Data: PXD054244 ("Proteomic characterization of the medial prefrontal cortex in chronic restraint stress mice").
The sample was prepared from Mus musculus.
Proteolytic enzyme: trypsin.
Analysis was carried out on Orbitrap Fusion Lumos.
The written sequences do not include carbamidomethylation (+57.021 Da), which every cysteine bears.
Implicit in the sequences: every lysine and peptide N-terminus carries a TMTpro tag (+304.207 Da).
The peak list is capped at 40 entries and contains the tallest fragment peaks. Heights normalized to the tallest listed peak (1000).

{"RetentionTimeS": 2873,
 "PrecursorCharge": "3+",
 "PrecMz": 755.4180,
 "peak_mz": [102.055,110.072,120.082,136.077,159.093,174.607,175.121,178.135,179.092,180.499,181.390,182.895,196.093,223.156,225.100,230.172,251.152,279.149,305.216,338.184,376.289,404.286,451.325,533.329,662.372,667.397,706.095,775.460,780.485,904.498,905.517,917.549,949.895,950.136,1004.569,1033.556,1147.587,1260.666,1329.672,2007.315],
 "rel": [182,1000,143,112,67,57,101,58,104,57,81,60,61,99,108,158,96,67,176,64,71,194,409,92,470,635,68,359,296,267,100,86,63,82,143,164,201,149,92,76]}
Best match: VEELEENISHLSEK
How sure: firm
Not ruled out: n/a
Mods: only the fixed ones
Molecular formula: C86[13C]14H164N20[15N]4O34
Precursor error: +5.7 ppm
Share of listed intensity explained: 78%
Bond coverage: 12 of 13
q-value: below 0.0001
Species: Mus musculus
Measured neutral mass: 2263.232 Da
Order taken from the database: S12-E13
Interpreted peaks:
H immonium 110.072
y3 667.397
b3 662.372
y1 451.325
b4 775.460
y4 780.485
b5 904.498
b7 1147.587
b1 404.286
E immonium 102.055
tag ion 305.216
b6 1033.556
b8 1260.666
y6 1004.569
internal SH 225.100
internal HL-CO 223.156
internal HL 251.152
b2 533.329
b9-H2O 1329.672
y5 917.549
a1 376.289
internal ISH 338.184